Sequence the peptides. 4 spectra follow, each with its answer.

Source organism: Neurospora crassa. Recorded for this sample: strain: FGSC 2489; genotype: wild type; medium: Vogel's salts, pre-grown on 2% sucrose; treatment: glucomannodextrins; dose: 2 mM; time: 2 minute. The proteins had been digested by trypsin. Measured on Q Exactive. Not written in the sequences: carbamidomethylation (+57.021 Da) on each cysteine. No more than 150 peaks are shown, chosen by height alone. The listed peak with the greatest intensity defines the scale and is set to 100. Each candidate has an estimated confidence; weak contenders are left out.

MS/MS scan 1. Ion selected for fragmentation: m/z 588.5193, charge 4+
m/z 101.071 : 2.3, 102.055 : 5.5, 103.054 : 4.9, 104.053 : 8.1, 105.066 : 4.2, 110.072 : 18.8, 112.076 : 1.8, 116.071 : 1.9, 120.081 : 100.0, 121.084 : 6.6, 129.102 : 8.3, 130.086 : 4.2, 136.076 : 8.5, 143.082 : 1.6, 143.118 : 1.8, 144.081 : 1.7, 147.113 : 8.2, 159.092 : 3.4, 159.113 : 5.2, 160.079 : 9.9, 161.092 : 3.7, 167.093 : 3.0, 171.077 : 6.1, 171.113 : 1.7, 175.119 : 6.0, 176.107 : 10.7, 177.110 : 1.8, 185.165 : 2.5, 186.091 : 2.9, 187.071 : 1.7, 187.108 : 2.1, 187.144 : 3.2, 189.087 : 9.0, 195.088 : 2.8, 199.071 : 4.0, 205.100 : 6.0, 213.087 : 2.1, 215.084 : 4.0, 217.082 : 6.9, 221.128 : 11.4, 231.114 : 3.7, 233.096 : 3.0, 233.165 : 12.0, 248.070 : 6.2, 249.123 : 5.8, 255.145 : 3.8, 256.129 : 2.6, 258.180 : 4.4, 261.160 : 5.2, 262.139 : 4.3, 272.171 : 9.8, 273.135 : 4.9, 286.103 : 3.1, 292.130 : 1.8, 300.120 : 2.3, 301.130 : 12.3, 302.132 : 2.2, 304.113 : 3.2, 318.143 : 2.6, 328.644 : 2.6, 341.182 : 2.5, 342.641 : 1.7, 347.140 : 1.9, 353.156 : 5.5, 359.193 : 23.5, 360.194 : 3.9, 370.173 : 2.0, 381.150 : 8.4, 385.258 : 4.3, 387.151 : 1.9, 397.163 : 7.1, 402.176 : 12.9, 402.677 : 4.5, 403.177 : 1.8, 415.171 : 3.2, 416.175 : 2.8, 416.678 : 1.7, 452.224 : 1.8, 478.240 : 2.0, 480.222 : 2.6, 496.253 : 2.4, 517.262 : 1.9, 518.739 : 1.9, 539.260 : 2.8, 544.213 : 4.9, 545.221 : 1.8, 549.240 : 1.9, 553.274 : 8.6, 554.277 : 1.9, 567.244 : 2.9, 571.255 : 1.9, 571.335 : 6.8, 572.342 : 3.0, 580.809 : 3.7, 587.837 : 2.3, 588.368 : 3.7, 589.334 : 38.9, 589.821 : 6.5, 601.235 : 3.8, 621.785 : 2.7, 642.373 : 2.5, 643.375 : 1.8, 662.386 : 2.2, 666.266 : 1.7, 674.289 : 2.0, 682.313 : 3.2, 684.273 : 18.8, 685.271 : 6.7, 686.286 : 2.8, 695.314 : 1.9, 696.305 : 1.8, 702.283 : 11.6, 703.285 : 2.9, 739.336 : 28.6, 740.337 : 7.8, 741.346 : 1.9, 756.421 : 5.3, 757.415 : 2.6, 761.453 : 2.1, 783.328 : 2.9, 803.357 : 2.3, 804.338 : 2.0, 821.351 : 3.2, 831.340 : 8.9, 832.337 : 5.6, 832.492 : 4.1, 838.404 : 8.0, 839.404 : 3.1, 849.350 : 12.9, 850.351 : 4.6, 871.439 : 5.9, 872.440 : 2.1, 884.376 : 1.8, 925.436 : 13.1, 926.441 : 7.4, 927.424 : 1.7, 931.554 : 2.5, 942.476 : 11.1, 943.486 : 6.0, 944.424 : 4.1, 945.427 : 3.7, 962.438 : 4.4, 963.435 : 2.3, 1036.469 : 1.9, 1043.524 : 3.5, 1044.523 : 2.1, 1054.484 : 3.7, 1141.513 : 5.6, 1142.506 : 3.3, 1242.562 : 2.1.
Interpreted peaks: 147.113 -> y1, 262.139 -> y2, 359.193 -> y3, 496.253 -> y4, 553.274 -> y5, 682.313 -> y6, 739.336 -> y7, 370.173 -> y7^2+, 838.404 -> y8, 925.436 -> y9, 1054.484 -> y10, 1141.513 -> y11, 571.255 -> y11^2+, 1242.562 -> y12, 621.785 -> y12^2+, 695.314 -> y13^2+, 301.130 -> b2, 415.171 -> b3, 544.213 -> b4, 601.235 -> b5, 702.283 -> b6, 849.350 -> b7, 962.438 -> b8, 129.102 -> y1-18, 130.086 -> y1-17, 341.182 -> y3-18, 478.240 -> y4-18, 1036.469 -> y10-18, 518.739 -> y10-18^2+, 397.163 -> b3-18, 684.273 -> b6-18, 342.641 -> b6-18^2+, 831.340 -> b7-18, 944.424 -> b8-18, 273.135 -> a2, 674.289 -> a6, 159.113 -> internal-SV-28, 161.092 -> internal-TS-28, 167.093 -> internal-GH-28, 171.077 -> internal-TS-18, 187.071 -> internal-EG, 187.108 -> internal-SV, 189.087 -> internal-TS, 195.088 -> internal-GH, 199.071 -> internal-SE-18, 213.087 -> internal-PD, 217.082 -> internal-SE, 221.128 -> internal-TF-28, 231.114 -> internal-TF-18, 233.165 -> internal-FL-28, 249.123 -> internal-TF, 261.160 -> internal-FL, 286.103 -> internal-SES-18, 304.113 -> internal-SES, 381.150 -> internal-GEGH, 102.055 -> E immonium, 110.072 -> H immonium, 120.081 -> F immonium, 136.076 -> Y immonium, 121.084 -> F immonium iso1, 302.132 -> b2 iso1, 360.194 -> y3 iso1, 545.221 -> b4 iso1, 554.277 -> y5 iso1, 685.271 -> b6-18 iso1, 703.285 -> b6 iso1, 740.337 -> y7 iso1, 741.346 -> y7 iso2, 832.337 -> b7-18 iso1, 839.404 -> y8 iso1, 850.351 -> b7 iso1, 926.441 -> y9 iso1, 945.427 -> b8-18 iso1, 963.435 -> b8 iso1
Putative peptide: HYNEGTFLFTSESVGEGHPDK
Match confidence: 99%
Species: Neurospora crassa; Order not shown by the fragments: H1-Y2

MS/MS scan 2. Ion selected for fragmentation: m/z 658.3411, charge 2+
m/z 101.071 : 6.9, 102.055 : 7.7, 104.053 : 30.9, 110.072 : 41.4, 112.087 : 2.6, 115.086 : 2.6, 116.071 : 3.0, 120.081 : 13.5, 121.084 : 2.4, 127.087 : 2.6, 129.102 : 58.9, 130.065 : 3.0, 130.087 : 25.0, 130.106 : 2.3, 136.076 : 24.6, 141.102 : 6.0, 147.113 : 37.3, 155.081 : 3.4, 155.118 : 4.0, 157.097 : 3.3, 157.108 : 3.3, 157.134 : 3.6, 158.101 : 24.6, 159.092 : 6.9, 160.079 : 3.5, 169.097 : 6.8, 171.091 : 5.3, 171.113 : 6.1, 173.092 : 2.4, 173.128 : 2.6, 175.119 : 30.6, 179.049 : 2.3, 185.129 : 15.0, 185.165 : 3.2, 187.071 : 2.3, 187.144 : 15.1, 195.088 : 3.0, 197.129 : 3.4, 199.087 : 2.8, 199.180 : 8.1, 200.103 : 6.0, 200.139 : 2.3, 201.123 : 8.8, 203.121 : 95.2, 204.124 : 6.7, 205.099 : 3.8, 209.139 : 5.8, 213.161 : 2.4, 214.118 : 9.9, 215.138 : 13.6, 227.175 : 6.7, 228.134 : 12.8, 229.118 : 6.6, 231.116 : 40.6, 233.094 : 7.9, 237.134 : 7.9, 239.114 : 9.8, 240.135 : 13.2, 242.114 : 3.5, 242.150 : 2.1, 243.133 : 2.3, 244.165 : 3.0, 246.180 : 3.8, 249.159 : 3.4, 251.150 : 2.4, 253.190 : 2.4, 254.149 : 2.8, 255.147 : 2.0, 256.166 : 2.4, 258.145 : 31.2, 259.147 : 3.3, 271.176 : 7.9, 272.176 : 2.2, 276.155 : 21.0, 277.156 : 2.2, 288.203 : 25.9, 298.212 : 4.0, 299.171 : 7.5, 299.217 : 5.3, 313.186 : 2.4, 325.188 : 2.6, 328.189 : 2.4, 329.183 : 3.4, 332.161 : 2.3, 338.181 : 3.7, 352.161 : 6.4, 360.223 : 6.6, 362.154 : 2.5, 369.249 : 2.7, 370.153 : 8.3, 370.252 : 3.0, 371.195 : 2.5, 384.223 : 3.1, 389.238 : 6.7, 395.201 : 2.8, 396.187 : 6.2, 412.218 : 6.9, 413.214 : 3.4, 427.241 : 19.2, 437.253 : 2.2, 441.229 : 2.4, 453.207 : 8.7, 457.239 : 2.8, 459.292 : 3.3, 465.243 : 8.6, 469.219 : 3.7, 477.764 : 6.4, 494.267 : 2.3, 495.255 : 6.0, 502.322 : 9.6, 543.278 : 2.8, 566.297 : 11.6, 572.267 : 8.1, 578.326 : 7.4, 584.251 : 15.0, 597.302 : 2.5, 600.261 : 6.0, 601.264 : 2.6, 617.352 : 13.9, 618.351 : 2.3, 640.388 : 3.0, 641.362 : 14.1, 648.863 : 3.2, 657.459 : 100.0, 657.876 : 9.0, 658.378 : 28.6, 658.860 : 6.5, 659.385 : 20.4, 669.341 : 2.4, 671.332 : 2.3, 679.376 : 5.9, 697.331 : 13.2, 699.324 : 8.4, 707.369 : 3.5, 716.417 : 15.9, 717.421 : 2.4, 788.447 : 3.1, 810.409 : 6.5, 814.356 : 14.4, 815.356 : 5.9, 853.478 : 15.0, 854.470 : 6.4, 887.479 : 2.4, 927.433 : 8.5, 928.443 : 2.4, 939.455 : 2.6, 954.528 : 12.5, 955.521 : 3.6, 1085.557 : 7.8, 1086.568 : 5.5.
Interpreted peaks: 147.113 -> y1, 276.155 -> y2, 389.238 -> y3, 502.322 -> y4, 617.352 -> y5, 716.417 -> y6, 853.478 -> y7, 427.241 -> y7^2+, 954.528 -> y8, 477.764 -> y8^2+, 1085.557 -> y9, 543.278 -> y9^2+, 231.116 -> b2, 362.154 -> b3, 600.261 -> b5, 699.324 -> b6, 814.356 -> b7, 927.433 -> b8, 129.102 -> y1-18, 130.087 -> y1-17, 258.145 -> y2-18, 203.121 -> a2, 572.267 -> a5, 671.332 -> a6, 199.180 -> internal-LI-28, 201.123 -> internal-DL-28, 205.099 -> internal-MT-28, 209.139 -> internal-HV-28, 215.138 -> internal-IE-28, 227.175 -> internal-LI, 229.118 -> internal-DL, 233.094 -> internal-MT, 237.134 -> internal-HV, 239.114 -> internal-TH, 243.133 -> internal-IE, 332.161 -> internal-VMT, 338.181 -> internal-THV, 352.161 -> internal-HVD, 370.153 -> internal-MTH, 453.207 -> internal-THVD, 465.243 -> internal-HVDL, 469.219 -> internal-VMTH, 102.055 -> E immonium, 104.053 -> M immonium, 110.072 -> H immonium, 130.106 -> y1-18 iso1, 204.124 -> a2 iso1, 259.147 -> y2-18 iso1, 277.156 -> y2 iso1, 601.264 -> b5 iso1, 618.351 -> y5 iso1, 717.421 -> y6 iso1, 815.356 -> b7 iso1, 928.443 -> b8 iso1, 1086.568 -> y9 iso1
Putative peptide: MVMTHVDLIEK
Match confidence: 99%
Species: Neurospora crassa; Order not shown by the fragments: M1-V2

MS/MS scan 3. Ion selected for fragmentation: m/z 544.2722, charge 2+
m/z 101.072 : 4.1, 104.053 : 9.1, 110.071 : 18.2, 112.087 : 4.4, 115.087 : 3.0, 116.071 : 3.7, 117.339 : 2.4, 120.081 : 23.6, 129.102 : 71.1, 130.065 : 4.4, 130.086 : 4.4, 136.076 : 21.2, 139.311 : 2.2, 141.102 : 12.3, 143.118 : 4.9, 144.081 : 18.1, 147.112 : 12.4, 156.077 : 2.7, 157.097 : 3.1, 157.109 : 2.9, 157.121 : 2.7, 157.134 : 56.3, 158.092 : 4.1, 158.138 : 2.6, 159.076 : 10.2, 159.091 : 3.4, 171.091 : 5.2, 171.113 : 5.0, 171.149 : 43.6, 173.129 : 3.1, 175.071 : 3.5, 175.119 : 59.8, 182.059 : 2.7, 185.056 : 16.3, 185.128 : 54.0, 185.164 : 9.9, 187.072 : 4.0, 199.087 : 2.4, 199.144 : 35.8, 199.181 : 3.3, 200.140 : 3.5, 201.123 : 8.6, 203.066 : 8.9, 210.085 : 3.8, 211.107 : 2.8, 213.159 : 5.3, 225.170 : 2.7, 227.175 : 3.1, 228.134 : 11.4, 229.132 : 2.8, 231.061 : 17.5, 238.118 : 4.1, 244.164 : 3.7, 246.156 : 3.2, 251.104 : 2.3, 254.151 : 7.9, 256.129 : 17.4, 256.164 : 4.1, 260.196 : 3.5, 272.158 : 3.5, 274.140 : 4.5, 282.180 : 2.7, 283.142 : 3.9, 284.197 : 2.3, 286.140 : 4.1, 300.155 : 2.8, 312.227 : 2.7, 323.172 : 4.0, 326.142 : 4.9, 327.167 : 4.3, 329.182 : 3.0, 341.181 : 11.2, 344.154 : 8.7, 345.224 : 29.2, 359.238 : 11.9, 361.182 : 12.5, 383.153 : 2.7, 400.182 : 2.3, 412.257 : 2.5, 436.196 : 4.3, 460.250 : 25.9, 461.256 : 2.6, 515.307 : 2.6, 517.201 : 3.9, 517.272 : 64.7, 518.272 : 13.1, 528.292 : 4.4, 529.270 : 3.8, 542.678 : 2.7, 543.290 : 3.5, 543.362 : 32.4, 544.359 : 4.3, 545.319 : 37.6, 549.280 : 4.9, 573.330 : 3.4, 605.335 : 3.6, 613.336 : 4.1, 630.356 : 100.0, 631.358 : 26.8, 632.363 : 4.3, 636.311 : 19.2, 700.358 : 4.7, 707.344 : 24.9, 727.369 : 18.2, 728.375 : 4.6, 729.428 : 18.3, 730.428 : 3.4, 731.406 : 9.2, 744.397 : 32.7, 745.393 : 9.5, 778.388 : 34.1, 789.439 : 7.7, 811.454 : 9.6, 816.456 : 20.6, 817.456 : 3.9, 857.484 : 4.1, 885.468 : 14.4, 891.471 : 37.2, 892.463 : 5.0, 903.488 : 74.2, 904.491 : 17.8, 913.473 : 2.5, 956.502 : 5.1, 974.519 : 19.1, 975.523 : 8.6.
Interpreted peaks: 175.119 -> y1, 246.156 -> y2, 345.224 -> y3, 460.250 -> y4, 573.330 -> y5, 630.356 -> y6, 744.397 -> y7, 857.484 -> y8, 231.061 -> b2, 157.109 -> y1-18, 158.092 -> y1-17, 229.132 -> y2-17, 613.336 -> y6-17, 727.369 -> y7-17, 203.066 -> a2, 286.140 -> internal-GLD, 400.182 -> internal-DLNG, 112.087 -> R-17 immonium, 461.256 -> y4 iso1, 631.358 -> y6 iso1, 632.363 -> y6 iso2, 728.375 -> y7-17 iso1
Putative peptide: DDLNGLDVAR
Match confidence: 99%
Species: Neurospora crassa; Order not shown by the fragments: none

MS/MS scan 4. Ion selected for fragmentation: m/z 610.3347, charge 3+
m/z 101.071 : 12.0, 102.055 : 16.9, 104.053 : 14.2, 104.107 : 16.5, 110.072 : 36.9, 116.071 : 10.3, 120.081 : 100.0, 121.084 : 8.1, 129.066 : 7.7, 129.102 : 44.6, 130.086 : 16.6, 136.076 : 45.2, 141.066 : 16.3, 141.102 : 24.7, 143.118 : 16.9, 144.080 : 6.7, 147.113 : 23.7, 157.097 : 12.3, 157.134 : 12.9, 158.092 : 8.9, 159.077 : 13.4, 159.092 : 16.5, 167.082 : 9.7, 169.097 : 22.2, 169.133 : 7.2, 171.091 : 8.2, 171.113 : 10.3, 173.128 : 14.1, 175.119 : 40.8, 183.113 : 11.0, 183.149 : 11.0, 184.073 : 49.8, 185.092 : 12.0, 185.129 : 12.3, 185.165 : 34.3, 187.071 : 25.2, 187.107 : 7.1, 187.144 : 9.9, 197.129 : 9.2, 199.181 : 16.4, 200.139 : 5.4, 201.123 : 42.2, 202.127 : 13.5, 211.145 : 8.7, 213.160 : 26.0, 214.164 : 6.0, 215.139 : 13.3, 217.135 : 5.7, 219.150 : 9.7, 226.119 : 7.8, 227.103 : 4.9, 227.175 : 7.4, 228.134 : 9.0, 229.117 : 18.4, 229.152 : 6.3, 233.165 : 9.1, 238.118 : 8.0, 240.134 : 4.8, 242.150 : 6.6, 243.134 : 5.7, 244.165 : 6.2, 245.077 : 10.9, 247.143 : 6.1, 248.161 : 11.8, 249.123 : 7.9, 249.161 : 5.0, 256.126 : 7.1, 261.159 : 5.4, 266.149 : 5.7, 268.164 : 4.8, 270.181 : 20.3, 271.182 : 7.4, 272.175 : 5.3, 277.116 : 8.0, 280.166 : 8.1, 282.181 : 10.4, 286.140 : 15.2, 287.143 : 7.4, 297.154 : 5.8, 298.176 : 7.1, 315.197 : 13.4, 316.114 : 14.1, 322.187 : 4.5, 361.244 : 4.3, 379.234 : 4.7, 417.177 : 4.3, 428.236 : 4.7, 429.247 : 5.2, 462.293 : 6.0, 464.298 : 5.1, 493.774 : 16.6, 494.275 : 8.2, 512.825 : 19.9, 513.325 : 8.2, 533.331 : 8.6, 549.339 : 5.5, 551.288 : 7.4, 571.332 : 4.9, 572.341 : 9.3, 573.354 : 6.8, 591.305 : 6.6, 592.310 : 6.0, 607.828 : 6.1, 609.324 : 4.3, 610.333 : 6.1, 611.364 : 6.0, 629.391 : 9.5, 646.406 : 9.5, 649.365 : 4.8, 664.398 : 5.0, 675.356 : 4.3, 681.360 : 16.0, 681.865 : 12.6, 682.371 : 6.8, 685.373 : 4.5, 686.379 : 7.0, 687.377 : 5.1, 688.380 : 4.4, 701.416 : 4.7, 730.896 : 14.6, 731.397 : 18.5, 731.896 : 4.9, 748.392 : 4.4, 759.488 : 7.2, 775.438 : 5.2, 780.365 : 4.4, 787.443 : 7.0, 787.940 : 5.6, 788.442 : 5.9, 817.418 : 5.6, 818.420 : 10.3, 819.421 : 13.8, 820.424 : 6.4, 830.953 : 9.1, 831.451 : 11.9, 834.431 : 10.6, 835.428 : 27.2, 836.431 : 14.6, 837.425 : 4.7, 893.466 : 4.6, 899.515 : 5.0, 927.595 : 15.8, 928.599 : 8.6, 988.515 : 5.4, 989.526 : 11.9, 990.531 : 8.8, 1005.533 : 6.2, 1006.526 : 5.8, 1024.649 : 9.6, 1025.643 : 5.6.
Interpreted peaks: 175.119 -> y1, 629.391 -> y6, 315.197 -> y6^2+, 429.247 -> y8^2+, 493.774 -> y9^2+, 551.288 -> y10^2+, 607.828 -> y11^2+, 681.360 -> y12^2+, 730.896 -> y13^2+, 787.443 -> y14^2+, 830.953 -> y15^2+, 169.097 -> b2, 256.126 -> b3, 158.092 -> y1-17, 428.236 -> y4-17, 238.118 -> b3-18, 819.421 -> b16-17^2+, 141.102 -> a2, 228.134 -> a3, 610.333 -> precursor^3+, 242.150 -> internal-AIG, 280.166 -> internal-PSI-18, 298.176 -> internal-PSI, 102.055 -> E immonium, 120.081 -> F immonium, 121.084 -> F immonium iso1, 494.275 -> y9^2+ iso1, 681.865 -> y12^2+ iso1, 682.371 -> y12^2+ iso2, 731.397 -> y13^2+ iso1, 731.896 -> y13^2+ iso2, 787.940 -> y14^2+ iso1, 788.442 -> y14^2+ iso2, 831.451 -> y15^2+ iso1
Putative peptide: APSIVFIDELDAIGGRR
Match confidence: 99%
Species: Neurospora crassa; Order not shown by the fragments: A1-P2, L10-D11, A12-R16